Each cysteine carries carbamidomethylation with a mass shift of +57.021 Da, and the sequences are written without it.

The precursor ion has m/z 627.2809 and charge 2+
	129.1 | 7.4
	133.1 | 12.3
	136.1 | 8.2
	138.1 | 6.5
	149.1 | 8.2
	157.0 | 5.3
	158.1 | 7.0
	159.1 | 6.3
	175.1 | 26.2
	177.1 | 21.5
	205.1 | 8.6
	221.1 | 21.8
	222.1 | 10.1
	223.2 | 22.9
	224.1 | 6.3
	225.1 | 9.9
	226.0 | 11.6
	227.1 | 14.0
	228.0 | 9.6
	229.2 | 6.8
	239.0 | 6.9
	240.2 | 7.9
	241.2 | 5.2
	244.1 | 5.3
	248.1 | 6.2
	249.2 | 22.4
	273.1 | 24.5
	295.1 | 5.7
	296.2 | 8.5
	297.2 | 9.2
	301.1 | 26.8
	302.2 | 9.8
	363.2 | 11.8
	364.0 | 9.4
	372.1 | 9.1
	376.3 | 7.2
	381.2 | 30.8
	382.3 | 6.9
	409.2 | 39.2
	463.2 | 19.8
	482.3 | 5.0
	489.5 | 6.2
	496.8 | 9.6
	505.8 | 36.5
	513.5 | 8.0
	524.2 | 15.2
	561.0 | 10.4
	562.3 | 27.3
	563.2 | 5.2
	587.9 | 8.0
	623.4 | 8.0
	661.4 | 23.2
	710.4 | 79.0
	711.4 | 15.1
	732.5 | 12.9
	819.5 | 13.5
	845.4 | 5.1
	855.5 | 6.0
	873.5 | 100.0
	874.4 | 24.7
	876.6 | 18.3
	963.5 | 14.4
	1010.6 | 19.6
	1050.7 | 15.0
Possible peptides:
  DQHYSVDYAR (confidence 99%)
Modifications: none; Elemental formula: C54H76N16O19; Theoretical neutral mass: 1252.5473 Da; Mass error: -0.0 ppm; Explained intensity: 46%; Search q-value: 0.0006; Source protein: WSC domain-containing protein (FOXG_02983, A0A0J9UH29); Species: Fusarium oxysporum; Precursor neutral mass: 1252.547 Da
Peak labels:
	129.1 | 7.4 "?"
	133.1 | 12.3 "?"
	136.1 | 8.2 "imm. Y"
	138.1 | 6.5 "?"
	149.1 | 8.2 "?"
	157.0 | 5.3 "?"
	158.1 | 7.0 "y1-NH3+"
	159.1 | 6.3 "?"
	175.1 | 26.2 "y1+"
	177.1 | 21.5 "?"
	205.1 | 8.6 "?"
	221.1 | 21.8 "?"
	222.1 | 10.1 "?"
	223.2 | 22.9 "?"
	224.1 | 6.3 "?"
	225.1 | 9.9 "?"
	226.0 | 11.6 "?"
	227.1 | 14.0 "b2-NH3+"
	228.0 | 9.6 "?"
	229.2 | 6.8 "?"
	239.0 | 6.9 "?"
	240.2 | 7.9 "?"
	241.2 | 5.2 "?"
	244.1 | 5.3 "b2+"
	248.1 | 6.2 "?"
	249.2 | 22.4 "?"
	273.1 | 24.5 "?"
	295.1 | 5.7 "?"
	296.2 | 8.5 "?"
	297.2 | 9.2 "?"
	301.1 | 26.8 "?"
	302.2 | 9.8 "?"
	363.2 | 11.8 "b3-H2O+"
	364.0 | 9.4 "?"
	372.1 | 9.1 "?"
	376.3 | 7.2 "?"
	381.2 | 30.8 "b3+"
	382.3 | 6.9 "b3+ iso1"
	409.2 | 39.2 "y3+"
	463.2 | 19.8 "?"
	482.3 | 5.0 "?"
	489.5 | 6.2 "?"
	496.8 | 9.6 "?"
	505.8 | 36.5 "y8++"
	513.5 | 8.0 "?"
	524.2 | 15.2 "y4+"
	561.0 | 10.4 "?"
	562.3 | 27.3 "?"
	563.2 | 5.2 "?"
	587.9 | 8.0 "?"
	623.4 | 8.0 "y5+"
	661.4 | 23.2 "?"
	710.4 | 79.0 "y6+"
	711.4 | 15.1 "y6+ iso1"
	732.5 | 12.9 "?"
	819.5 | 13.5 "?"
	845.4 | 5.1 "b7+"
	855.5 | 6.0 "y7-H2O+"
	873.5 | 100.0 "y7+"
	874.4 | 24.7 "y7+ iso1"
	876.6 | 18.3 "?"
	963.5 | 14.4 "?"
	1010.6 | 19.6 "y8+"
	1050.7 | 15.0 "?"

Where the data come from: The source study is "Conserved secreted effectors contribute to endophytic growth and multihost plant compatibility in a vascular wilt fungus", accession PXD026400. Material from Fusarium oxysporum f. sp. lycopersici 4287 was analysed. Proteolysis: trypsin. The mass spectrometer used for acquisition was LTQ Orbitrap Elite. MS2 resolution: low (0.5 m/z tolerance).